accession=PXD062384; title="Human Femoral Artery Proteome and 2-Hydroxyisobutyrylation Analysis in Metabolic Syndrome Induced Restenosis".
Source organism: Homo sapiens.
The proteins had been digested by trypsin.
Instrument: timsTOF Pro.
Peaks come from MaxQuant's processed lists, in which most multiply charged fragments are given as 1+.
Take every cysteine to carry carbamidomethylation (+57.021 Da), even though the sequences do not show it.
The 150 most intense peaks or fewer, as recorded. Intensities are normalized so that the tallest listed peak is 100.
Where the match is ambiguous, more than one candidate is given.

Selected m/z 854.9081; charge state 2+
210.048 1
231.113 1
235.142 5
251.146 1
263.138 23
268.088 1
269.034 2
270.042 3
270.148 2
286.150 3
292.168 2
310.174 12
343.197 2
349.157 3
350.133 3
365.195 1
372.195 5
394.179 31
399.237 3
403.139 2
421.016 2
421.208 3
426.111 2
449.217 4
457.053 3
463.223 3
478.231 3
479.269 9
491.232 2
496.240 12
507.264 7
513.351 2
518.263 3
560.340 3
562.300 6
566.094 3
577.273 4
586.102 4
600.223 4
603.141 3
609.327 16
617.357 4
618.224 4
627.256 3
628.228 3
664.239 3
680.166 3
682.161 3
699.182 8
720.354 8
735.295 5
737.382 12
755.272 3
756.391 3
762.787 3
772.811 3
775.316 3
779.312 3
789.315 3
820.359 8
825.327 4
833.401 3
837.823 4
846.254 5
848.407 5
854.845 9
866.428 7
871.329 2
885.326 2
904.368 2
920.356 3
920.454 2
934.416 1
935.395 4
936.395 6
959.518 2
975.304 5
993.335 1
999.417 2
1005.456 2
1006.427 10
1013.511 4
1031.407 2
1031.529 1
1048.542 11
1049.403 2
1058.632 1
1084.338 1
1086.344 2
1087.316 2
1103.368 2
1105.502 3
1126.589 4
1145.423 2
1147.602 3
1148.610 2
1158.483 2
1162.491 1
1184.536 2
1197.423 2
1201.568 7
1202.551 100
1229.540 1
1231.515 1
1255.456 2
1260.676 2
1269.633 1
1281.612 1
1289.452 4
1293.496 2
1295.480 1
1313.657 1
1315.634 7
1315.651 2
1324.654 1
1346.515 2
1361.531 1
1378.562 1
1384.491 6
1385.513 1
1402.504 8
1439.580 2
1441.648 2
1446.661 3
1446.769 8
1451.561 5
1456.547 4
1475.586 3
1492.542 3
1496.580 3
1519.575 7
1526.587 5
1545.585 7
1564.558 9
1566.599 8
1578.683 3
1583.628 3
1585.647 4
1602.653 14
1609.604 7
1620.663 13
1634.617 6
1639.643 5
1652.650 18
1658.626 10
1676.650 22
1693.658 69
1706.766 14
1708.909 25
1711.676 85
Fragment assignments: 577.273 = y4, 820.359 = y6, 935.395 = y7, 1006.427 = y8, 1105.502 = y9, 1202.551 = y10, 1315.634 = y11, 1446.661 = y12, 263.138 = b2, 394.179 = b3, 507.264 = b4, 1184.536 = y10-H2O, 235.142 = a2, 479.269 = a4
Proposed sequence: YVMLPVADQDQ[Deamidated]CIR 0.85
Elemental formula: C73H117N19O24S2
Calculated mass: 1707.7960 Da
Explained intensity: 23%
Source protein: Haptoglobin (HP, P00738)
Position in protein: 298-311
Species: Homo sapiens
Neutral mass: 1707.802 Da
Order taken from the database: Y1-V2, Q9-D10, Q11-R14